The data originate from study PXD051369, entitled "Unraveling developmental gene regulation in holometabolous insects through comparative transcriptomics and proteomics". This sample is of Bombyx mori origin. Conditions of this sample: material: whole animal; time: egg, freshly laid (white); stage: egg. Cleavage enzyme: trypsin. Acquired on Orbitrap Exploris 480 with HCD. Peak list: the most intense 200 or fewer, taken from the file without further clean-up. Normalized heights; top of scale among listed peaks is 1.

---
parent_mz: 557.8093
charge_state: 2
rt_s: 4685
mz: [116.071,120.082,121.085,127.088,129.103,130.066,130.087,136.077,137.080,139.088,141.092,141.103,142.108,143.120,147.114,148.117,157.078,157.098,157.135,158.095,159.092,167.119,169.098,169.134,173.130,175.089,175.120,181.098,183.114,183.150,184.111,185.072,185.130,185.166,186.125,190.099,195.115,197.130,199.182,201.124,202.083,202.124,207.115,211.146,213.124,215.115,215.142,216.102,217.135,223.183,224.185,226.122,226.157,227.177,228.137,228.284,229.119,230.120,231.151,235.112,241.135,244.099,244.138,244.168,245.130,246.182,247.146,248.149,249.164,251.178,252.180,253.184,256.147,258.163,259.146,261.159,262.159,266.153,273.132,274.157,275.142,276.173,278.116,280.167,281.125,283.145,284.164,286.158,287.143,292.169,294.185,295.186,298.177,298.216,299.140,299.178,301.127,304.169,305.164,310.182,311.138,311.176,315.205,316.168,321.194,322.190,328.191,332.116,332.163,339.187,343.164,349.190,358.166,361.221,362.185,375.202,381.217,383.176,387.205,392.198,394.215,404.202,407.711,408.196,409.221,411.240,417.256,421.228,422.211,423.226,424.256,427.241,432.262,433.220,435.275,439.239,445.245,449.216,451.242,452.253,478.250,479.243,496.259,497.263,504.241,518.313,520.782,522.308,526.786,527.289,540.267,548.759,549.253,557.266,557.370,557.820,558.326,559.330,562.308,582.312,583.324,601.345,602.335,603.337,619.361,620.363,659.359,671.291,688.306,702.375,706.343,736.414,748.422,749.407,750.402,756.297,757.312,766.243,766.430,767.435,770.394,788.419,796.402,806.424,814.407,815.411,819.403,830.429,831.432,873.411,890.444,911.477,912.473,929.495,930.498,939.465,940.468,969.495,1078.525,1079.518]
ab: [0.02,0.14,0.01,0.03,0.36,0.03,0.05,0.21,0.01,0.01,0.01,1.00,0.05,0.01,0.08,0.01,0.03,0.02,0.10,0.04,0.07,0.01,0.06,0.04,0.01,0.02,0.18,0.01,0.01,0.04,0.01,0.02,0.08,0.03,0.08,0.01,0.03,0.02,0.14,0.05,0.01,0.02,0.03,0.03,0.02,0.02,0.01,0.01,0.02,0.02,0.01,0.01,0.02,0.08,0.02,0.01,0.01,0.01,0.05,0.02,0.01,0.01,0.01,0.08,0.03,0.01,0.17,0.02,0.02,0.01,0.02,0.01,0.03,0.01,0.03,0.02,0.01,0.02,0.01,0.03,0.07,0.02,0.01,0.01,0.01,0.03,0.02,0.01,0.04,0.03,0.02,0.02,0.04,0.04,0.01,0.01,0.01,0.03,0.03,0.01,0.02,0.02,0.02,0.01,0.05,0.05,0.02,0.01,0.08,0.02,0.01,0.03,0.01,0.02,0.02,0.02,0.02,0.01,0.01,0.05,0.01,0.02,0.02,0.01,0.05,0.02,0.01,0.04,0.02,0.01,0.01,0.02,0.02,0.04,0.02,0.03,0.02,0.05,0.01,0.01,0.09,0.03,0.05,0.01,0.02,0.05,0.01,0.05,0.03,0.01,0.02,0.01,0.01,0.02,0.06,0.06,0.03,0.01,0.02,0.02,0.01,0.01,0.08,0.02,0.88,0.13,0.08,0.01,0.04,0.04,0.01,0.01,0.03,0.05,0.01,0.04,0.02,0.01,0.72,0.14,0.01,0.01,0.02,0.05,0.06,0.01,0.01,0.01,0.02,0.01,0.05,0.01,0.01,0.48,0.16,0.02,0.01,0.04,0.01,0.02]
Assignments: y(5) 619.361, y(6) 766.430, y(7) 929.495, imm Y 136.077, y(1) 175.120, y(7) 13C 930.498, y(6) 13C 767.435, imm F 120.082, y(5) 13C 620.363, b(3)-H2O 478.250, y(5)-NH3 602.335, b(2)-NH3 332.163, y(2) 322.190, a(2) 321.194, b(3) 496.259, y(4) 522.308, y(3) 409.221, int. LS 201.124, y(6)-NH3 749.407, y(3)-NH3 392.198, int. PLS 298.177, int. PL-CO 183.150, y(1)-NH3 158.095, y(6)-H2O 748.422, b(2) 349.190, int. FP 245.130, y(2)-NH3 305.164, int. PL 211.146, y(6)-NH3(2+) 375.202, int. FPLS 445.245, int. FP-CO 217.135, y(5)-NH3 13C 603.337, y(7)-NH3 912.473, imm Y 13C 137.080, y(5)(2+) 310.182, int. YFP 408.196, int. PLS-H2O 280.167, int. LS-H2O 183.114, imm F 13C 121.085, int. LS-CO 173.130, y(5)-H2O 601.345, b(3) 13C 497.263, int. PLS 13C 299.178, y(7)-H2O 911.477
Likeliest peptide: K[Carbamidomethyl]YFPLSFR, possible or [Carbamidomethyl]-KYFPLSFR, unlikely
Positional isomers that this scan does not fully resolve.
Neutral mass: 1113.604 Da